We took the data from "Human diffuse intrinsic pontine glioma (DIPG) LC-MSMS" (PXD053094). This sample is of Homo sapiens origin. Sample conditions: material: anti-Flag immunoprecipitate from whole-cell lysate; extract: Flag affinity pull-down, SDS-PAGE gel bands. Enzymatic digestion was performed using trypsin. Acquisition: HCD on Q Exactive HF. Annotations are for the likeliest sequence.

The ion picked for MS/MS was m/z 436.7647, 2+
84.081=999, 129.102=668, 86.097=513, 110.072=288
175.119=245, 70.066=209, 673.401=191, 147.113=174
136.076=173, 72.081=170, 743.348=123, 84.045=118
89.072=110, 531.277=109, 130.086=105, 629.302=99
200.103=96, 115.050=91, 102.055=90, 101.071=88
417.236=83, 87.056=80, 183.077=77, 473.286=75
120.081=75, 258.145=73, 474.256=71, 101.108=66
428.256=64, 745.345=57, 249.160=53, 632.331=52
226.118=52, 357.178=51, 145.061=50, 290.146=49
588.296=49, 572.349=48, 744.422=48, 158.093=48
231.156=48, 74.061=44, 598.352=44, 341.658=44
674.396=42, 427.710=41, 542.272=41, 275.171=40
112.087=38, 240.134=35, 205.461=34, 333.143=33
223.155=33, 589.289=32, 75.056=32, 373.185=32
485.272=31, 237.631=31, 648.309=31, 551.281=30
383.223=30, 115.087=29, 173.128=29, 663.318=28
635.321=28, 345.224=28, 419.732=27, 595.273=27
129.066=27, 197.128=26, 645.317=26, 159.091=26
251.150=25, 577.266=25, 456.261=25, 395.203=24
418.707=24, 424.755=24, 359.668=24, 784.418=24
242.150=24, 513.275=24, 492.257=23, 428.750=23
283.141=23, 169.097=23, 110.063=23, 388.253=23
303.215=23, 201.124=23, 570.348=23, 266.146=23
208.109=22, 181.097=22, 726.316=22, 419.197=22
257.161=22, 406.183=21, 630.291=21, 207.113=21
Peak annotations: E-18 immonium at 84.045, K-17 immonium at 84.081, L/I immonium at 86.097, N immonium at 87.056, Q immonium at 101.071, a1 at 101.108, E immonium at 102.055, y1-18 at 129.102, y1-17 at 130.086, y1 at 147.113, b2-17 at 226.118, y2-18 at 257.161, y2-17 at 258.145, y2 at 275.171, y3 at 388.253, precursor-17^2+ at 428.256, b4 at 485.272, b5 at 598.352, y6 at 744.422
Likeliest peptide: KNELLQK
Probability: 95%
Not ruled out: nothing close
Molecular formula: C38H69N11O12 | Calculated mass: 871.5127 Da | Intensity explained: 43% | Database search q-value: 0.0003